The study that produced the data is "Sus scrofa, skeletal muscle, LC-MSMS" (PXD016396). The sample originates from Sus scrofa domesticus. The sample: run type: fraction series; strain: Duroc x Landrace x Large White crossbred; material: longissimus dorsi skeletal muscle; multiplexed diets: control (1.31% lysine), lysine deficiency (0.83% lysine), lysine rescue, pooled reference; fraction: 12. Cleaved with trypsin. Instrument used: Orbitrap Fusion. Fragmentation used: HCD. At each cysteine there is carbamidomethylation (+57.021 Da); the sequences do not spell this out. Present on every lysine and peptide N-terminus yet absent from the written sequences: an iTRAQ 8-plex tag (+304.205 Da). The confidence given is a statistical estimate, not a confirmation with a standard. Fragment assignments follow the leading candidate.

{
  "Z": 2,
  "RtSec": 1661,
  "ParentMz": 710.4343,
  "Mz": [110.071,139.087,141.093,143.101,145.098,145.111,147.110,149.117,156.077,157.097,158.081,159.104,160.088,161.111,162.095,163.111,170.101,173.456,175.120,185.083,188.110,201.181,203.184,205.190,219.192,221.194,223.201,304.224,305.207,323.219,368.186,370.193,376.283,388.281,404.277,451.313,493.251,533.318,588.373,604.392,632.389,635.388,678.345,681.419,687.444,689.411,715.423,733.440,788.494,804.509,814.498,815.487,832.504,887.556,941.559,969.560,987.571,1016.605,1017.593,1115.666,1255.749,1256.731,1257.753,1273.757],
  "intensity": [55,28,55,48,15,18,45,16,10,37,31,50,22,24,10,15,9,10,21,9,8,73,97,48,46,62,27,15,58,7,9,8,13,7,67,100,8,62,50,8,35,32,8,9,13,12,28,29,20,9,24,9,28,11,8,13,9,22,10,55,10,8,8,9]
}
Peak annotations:
- 451.313: y1 +K
- 588.373: y2 +H
- 687.444: y3 +V
- 788.494: y4 +T
- 887.556: y5 +V
- 1016.605: y6 +E
- 404.277: b1 +V
- 533.318: b2 +E
- 632.389: b3 +V
- 733.440: b4 +T
- 832.504: b5 +V
- 969.560: b6 +H
- 715.423: b4-18
- 814.498: b5-18
- 376.283: a1
- 604.392: a3
- 804.509: a5
- 110.071: imm. H
Peptide call: VEVTVHK, probability 0.99
Molecular formula: C50[13C]14H110N16[15N]2O17 | Monoisotopic mass: 1418.8707 Da | Precursor error: -11.7 ppm | Explained intensity: 34% | Specificity: one end was not made by the enzyme | Stretches of unproven order: none